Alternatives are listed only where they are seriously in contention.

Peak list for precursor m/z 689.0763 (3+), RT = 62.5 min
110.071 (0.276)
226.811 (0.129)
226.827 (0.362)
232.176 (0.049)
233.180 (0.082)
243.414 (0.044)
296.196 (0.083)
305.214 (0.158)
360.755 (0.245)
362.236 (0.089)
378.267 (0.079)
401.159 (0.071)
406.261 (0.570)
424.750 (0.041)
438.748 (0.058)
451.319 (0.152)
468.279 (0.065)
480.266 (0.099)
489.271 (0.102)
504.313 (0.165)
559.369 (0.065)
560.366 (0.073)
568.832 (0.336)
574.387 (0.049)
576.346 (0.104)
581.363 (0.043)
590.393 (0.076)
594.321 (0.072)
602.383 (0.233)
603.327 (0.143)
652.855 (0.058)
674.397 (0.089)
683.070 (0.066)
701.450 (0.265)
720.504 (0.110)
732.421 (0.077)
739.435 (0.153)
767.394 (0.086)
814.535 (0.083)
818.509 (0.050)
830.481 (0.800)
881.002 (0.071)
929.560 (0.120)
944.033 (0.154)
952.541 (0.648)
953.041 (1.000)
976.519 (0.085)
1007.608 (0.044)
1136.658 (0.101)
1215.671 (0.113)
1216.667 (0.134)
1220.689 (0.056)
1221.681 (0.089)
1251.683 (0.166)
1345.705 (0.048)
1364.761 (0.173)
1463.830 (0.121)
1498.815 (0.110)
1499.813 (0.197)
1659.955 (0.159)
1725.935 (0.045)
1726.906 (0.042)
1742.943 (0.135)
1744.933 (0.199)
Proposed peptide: (+304.21)-TPVVIDETADIK(+304.21)R
Assignment confidence: confident, 99%
Modified residues: a TMTpro tag on the N-terminus and a TMTpro tag on K12
Chemical formula: C79[13C]14H159N19[15N]4O28
Calculated monoisotopic mass: 2064.2076 Da
Explained intensity: 44%
Observed mass: 2064.207 Da
Ion assignments:
296.196 internal PVV
305.214 whole tag
360.755 y(3)++
378.267 a(1)
406.261 b(1)
504.313 y(6)++
568.832 y(7)++
574.387 a(3)
590.393 y(2)-NH3
602.383 b(3)
683.070 parent-H2O+++
701.450 b(4)
720.504 y(3)
732.421 y(10)++
814.535 b(5)
818.509 y(4)-NH3
830.481 y(12)++
929.560 b(6)
1007.608 y(6)
1136.658 y(7)
1251.683 y(8)
1345.705 b(10)
1364.761 y(9)
1463.830 y(10)
1659.955 y(12)

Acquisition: Peptides were generated by digestion with trypsin. Recorded on Orbitrap Fusion Lumos.